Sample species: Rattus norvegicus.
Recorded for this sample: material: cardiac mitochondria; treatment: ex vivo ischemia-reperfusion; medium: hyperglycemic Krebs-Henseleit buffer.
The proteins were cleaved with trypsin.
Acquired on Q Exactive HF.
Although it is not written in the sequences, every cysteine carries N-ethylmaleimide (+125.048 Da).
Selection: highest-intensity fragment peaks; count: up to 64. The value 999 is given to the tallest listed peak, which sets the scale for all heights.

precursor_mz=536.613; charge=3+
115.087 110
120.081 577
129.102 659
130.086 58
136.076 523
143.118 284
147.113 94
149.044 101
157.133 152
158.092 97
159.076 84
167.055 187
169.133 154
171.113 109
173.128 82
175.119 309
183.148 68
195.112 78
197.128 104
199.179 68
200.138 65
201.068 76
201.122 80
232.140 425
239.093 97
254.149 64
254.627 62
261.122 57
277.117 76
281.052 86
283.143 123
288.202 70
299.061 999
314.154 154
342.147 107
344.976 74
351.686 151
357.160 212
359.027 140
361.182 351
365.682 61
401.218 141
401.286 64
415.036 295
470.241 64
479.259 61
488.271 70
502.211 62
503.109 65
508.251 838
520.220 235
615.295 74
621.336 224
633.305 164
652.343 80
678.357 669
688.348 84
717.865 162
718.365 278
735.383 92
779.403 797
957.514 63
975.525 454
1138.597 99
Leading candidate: ICKYPVTGLFEGR (99%)
Modified residues: only the fixed ones; Molecular formula: C74H114N18O20S; Intensity explained: 61%; Bonds covered: 11 of 12; From protein: Myomesin 2 (Myom2, A0A8I6AC90); Protein positions: 498-510; Taxon: Rattus norvegicus; Observed mass: 1606.817 Da; Residues the ladder does not order: I1-C2
What each peak is: 175.119 is y1 +R; 232.140 is y2 +G; 361.182 is y3 +E; 508.251 is y4 +F; 254.627 is y4^2; 621.336 is y5 +L; 678.357 is y6 +G; 779.403 is y7 +T; 975.525 is y9 +PV; 488.271 is y9^2; 1138.597 is y10 +Y; 342.147 is b2 +IC; 470.241 is b3 +K; 633.305 is b4 +Y; 365.682 is b5^2 +P; 158.092 is y1-17; 957.514 is y9-18; 479.259 is y9-18^2; 615.295 is b4-18; 314.154 is a2; 143.118 is internal-GL-28; 159.076 is internal-TG; 169.133 is internal-PV-28; 171.113 is internal-GL; 173.128 is internal-VT-28; 197.128 is internal-PV; 201.122 is internal-VT; 261.122 is internal-YP; 277.117 is internal-FE; 357.160 is internal-CK; 520.220 is internal-CKY; 120.081 is immonium F; 136.076 is immonium Y